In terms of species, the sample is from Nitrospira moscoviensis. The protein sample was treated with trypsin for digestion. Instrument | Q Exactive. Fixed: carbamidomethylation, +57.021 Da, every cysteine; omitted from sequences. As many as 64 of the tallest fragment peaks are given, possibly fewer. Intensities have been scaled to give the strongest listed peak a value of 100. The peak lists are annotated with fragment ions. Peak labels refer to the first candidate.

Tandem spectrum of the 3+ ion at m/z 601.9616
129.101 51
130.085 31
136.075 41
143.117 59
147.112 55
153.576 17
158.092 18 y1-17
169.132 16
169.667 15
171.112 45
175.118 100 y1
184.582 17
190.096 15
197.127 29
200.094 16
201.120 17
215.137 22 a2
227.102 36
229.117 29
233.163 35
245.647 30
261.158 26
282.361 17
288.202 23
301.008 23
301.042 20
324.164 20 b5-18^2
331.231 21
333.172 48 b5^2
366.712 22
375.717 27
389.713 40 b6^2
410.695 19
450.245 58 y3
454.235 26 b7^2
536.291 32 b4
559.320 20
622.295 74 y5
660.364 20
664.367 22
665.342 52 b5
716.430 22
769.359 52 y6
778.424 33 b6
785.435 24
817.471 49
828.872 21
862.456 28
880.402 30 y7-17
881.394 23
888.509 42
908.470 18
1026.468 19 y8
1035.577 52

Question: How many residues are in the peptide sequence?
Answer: Its length is 14 residues.

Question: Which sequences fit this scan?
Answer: ELRHELEQFGDQFR
Conf.: high, 99%

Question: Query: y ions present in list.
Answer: y1, y3, y5, y6 and y8.

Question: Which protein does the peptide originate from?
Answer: asparagine synthase (glutamine-hydrolyzing) (NITMOv2_3492, A0A0K2GGA1), residues 86 to 99.

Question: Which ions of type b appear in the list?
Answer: b4, b5, b6 and b7.